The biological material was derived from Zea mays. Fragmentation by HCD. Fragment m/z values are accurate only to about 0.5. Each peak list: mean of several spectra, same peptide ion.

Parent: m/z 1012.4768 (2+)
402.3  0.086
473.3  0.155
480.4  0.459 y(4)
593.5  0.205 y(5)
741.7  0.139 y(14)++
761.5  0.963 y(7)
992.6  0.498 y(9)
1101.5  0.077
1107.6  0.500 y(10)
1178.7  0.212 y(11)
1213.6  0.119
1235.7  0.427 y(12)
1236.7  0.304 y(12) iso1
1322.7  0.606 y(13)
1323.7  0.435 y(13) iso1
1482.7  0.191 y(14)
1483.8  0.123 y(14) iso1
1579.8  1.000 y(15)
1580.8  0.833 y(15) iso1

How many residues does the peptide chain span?
The peptide has 19 residues.

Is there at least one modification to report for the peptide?
Yes, this peptide has carbamidomethylation on C6 and carbamidomethylation on C12.

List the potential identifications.
- TTIEPC[Carbamidomethyl]SGADAC[Carbamidomethyl]PALLGYK, 99%

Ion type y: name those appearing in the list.
y4, y5, y7, y9, y10, y11, y12, y13, y14 and y15.